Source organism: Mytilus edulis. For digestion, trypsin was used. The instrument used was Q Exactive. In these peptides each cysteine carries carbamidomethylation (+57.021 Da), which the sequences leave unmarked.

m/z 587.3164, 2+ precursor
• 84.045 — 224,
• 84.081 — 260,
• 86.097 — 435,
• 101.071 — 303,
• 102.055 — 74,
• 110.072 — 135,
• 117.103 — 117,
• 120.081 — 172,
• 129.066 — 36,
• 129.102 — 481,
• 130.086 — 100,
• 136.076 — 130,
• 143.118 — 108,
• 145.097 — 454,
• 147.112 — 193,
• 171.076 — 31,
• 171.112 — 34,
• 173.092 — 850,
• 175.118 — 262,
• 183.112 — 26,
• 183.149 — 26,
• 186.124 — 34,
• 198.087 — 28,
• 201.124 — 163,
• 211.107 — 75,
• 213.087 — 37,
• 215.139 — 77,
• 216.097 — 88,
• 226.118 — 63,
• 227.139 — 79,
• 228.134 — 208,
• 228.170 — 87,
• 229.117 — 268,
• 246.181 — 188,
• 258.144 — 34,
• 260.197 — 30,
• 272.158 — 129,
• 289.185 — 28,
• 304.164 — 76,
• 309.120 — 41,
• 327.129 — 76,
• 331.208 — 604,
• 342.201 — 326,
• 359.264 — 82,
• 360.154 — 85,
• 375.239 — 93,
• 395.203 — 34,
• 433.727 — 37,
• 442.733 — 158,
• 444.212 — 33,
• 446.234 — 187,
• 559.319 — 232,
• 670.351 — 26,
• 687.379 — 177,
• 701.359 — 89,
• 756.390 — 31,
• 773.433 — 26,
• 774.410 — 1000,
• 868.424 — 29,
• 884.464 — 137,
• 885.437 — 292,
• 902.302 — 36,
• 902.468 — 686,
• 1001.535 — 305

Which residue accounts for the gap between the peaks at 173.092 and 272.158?
Peak-to-peak difference 99.066; matches valine (V), residue mass 99.068.

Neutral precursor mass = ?
1172.618 Da. Working: subtract the proton mass 1.00728 from the m/z, then multiply by 2.

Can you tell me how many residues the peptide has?
11 amino acid residues.

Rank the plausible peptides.
TAVQSQLDGVR
Probability: 0.99

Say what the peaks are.
774.410 [y7], 173.092 [b2], 902.468 [y8], 331.208 [y3], 145.097 [a2], 86.097 [imm. L/I], 1001.535 [y9], 101.071 [imm. Q], 885.437 [y8-NH3], 229.117 [LD internal], 175.118 [y1], 559.319 [y5], 84.045 [imm. Q-NH3], 228.134 [VQ internal], 446.234 [y4], 687.379 [y6], 201.124 [LD-CO internal], 442.733 [y8-H2O^2], 884.464 [y8-H2O], 272.158 [b3], 143.118 [AV-CO internal], 216.097 [QS internal], 171.112 [AV internal], 198.087 [QS-H2O internal], 670.351 [y6-NH3]

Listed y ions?
y1, y3, y4, y5, y6, y7, y8 and y9.

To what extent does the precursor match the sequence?
The computed m/z is 587.3148; the error is therefore +2.8 ppm.

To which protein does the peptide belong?
EXOC3 (MEDL_55763, A0A8S3UBG7), residues 57 to 67 (shared; other genes: 1).

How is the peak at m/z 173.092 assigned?
m/z 173.092 is labelled b2, which refers to the first 2 residues (TA), charge 1+.